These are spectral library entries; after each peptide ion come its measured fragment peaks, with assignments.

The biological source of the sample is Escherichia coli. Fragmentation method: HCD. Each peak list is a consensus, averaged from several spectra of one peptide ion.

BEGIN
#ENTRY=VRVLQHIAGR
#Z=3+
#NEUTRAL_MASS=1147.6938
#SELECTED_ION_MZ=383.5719
#m/z	Intensity	annotation
84.045	17	Q-NH3 immonium
84.082	10
86.097	67	L/I immonium
89.576	3
99.042	3
100.894	3
101.072	12	Q immonium
102.055	4
110.072	100	H immonium
112.088	7	R-NH3 immonium
115.087	4
120.082	6
129.102	12
130.087	4
134.060	5
147.113	6
156.076	3
158.093	6	y1-NH3
167.081	20
174.055	4
175.120	16	y1
195.076	14
196.061	12
197.451	3
202.622	3
212.103	3
213.087	4
215.113	4	y2-NH3
217.134	11
220.119	5
221.102	9
226.154	7	b4-NH3^2+
239.149	7	b2-NH3
244.166	42
245.128	5
248.115	5
249.099	12
259.075	12
277.165	9	y5^2+
291.144	4
293.085	3
302.585	10
303.179	43	y3
329.194	22
342.182	12
344.717	6
353.228	14
358.713	4	b6-NH3^2+
367.226	9	b6^2+
375.201	4
400.970	3
416.262	35	y4
444.222	9
468.330	10	b4
485.365	4
488.289	11
489.294	23
516.806	4	y9-NH3^2+
553.322	10	y5
596.389	33	b5
733.449	12	b6
935.081	14
END
Reliability: firm